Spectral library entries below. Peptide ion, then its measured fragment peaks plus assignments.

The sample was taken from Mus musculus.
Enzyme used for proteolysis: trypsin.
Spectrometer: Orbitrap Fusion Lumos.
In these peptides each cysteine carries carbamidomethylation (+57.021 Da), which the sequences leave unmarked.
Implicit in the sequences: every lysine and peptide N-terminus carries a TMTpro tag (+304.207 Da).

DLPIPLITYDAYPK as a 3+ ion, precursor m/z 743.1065
136.076	32	immonium Y
159.093	2	?
183.150	18	int(LP-CO)
187.145	2	int(IT-CO)
197.128	2	int(IT-H2O)
199.181	2	?
211.145	30	int(LP)
215.140	4	int(IT)
230.171	8	?
233.183	2	?
237.125	8	int(TY-CO)
251.104	2	int(YD-CO)
265.120	4	int(TY)
274.691	6	y2 2+
279.098	8	int(YD)
294.182	2	?
296.235	2	?
305.214	6	whole tag
312.191	2	?
315.695	15	?
324.229	8	int(LPI)
350.136	5	int(YDA)
372.238	4	?
380.147	10	int(TYD)
388.290	6	?
397.722	2	?
407.267	14	?
420.243	20	b1
420.763	14	?
425.277	5	int(PLIT)
434.260	2	?
451.191	2	?
451.322	23	y1
477.304	2	?
493.230	2	int(ITYD)
505.333	4	a2
532.330	4	?
533.329	48	b2
547.373	5	?
548.375	100	y2
565.367	5	?
566.361	2	?
581.331	4	?
584.368	2	?
630.381	26	b3
631.377	2	?
678.450	5	?
680.398	4	?
703.369	6	int(PLITYD)
711.440	11	y3
715.471	27	?
782.471	5	y4
794.438	13	?
840.509	2	?
879.532	2	?
897.508	3	y5
907.524	5	?
925.607	4	a6
952.603	2	?
953.604	25	b6
1060.565	2	y6
1066.698	4	b7
1149.721	2	b8-H2O
1161.599	2	?
Confidence: 0.99

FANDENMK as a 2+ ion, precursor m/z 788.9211
112.087	4	?
143.118	2	?
158.093	6	?
171.114	2	?
173.129	7	?
175.120	32	?
201.124	4	?
229.131	14	?
230.078	3	?
230.172	11	?
233.182	2	?
241.192	2	?
242.150	2	?
246.156	3	?
269.187	3	?
286.142	2	?
297.158	5	?
305.217	8	whole tag
315.168	5	?
342.214	3	?
343.163	5	?
373.172	2	?
381.226	2	?
386.201	2	?
388.288	2	?
395.162	3	?
399.236	6	?
402.201	3	?
412.185	9	?
416.264	100	?
424.291	5	a1
430.196	7	?
451.326	7	y1
452.285	11	b1
497.275	3	?
514.266	3	?
515.285	12	?
523.325	4	b2
525.270	4	?
531.290	2	?
543.279	3	?
571.287	9	?
582.363	5	y2
588.315	3	?
596.301	2	?
637.361	4	b3
696.404	5	y3
723.383	2	?
746.396	2	?
752.394	9	b4
758.420	6	?
770.420	9	?
771.402	9	?
825.459	4	y4
881.434	5	b5
995.482	7	b6
1125.560	4	y7
1126.519	3	b7
1272.624	3	?
1404.700	2	?
1414.784	2	?
1415.721	3	?
1420.717	7	?
1421.711	8	?
Confidence: 0.99

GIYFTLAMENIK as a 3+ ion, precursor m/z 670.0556
100.156	9	?
101.072	9	?
102.055	9	immonium E
104.054	23	immonium M
110.072	26	?
120.081	95	immonium F
136.077	26	immonium Y
159.094	14	?
175.120	10	?
230.172	20	?
231.113	11	?
261.093	12	int(ME)
305.215	14	whole tag
394.176	11	?
396.239	9	?
418.302	9	?
434.751	27	?
443.755	13	?
451.323	100	y1
475.323	50	b2
491.294	13	?
506.840	15	?
522.358	24	?
531.383	13	?
550.381	9	?
561.158	9	?
563.387	14	?
564.408	25	y2
588.409	9	?
638.387	90	b3
639.398	19	?
661.429	11	y3-NH3
678.452	25	y3
708.442	10	?
778.411	10	?
778.908	21	?
785.455	49	b4
790.472	17	y4-NH3
791.468	18	?
862.506	23	?
868.492	59	b5-H2O
886.506	49	b5
938.547	17	?
1070.621	11	b7
1184.726	10	?
1553.682	8	?
Confidence: 0.99

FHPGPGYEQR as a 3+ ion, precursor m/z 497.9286
105.835	5	?
110.072	100	immonium H
136.077	8	immonium Y
155.082	34	int(PG)
158.093	7	y1-NH3
175.119	25	y1
230.171	8	?
252.148	4	?
254.586	5	?
281.180	8	?
286.154	7	y2-NH3
295.178	14	b2 2+
303.179	23	y2
305.216	18	whole tag
309.157	6	int(PGPG)
318.147	6	y5-NH3 2+
372.210	7	b4 2+
375.185	23	y6 2+
424.290	42	a1
452.284	93	b1
561.349	37	a2
589.345	40	b2
595.288	12	y4
652.308	44	y5
732.339	8	y6-NH3
749.362	48	y6
789.360	10	y7-NH3
806.381	88	y7
886.425	5	?
903.436	33	y8
1400.701	6	?
Confidence: 0.99